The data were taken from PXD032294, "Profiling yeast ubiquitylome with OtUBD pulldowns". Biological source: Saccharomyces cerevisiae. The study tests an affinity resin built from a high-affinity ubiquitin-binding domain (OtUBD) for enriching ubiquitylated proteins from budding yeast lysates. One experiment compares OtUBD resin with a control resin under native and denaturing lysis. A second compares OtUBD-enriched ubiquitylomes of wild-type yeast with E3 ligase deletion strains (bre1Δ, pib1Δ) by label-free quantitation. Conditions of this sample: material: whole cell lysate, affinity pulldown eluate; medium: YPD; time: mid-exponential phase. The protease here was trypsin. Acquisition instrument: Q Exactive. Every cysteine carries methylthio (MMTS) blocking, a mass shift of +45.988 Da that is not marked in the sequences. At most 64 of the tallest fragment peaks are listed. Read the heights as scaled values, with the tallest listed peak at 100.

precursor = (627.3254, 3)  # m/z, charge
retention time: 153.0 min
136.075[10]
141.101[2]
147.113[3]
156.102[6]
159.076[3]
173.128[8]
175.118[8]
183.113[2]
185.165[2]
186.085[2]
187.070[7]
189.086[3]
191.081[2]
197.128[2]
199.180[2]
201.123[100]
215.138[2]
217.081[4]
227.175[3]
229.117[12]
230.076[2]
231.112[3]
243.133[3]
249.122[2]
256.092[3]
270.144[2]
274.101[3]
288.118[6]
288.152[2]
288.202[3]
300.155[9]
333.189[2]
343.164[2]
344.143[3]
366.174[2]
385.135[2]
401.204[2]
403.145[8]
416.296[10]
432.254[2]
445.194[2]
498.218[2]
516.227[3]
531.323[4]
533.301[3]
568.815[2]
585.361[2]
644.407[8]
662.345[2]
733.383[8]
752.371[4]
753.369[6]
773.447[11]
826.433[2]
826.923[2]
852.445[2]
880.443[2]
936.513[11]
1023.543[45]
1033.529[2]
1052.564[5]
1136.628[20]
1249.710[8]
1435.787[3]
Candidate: DIDTGELLSYEIDKLR - 99%
Molecular formula: C82H134N20O30 | Error: -1.6 ppm | Share of listed intensity explained: 77% | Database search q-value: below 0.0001 | Source protein: DOCK-like protein 1 (DCK1, Q06409) | Protein positions: 272-287 | Species: Saccharomyces cerevisiae | Neutral mass: 1878.954 Da | Residues whose order the peaks leave open: D1-I2, G5-E6
Assignments: 201.12 -> a2, 1023.54 -> y8, 1136.63 -> y9, 229.12 -> b2, 936.51 -> y7, 773.45 -> y6, 136.08 -> imm Y, 416.30 -> y3, 300.16 -> internal GEL, 1249.71 -> y10, 644.41 -> y5, 175.12 -> y1, 403.15 -> internal DTGE, 187.07 -> internal GE, 288.12 -> internal TGE, 217.08 -> internal DT, 531.32 -> y4, 256.09 -> internal DTG-H2O, 227.18 -> internal LL, 274.10 -> internal DTG, 344.14 -> b3, 288.20 -> y2, 159.08 -> internal TG, 243.13 -> internal EL, 189.09 -> internal DT-CO, 1435.79 -> y12, 826.43 -> y14++, 445.19 -> b4, 199.18 -> internal LL-CO, 215.14 -> internal EL-CO, 568.82 -> y9++, 401.20 -> internal TGEL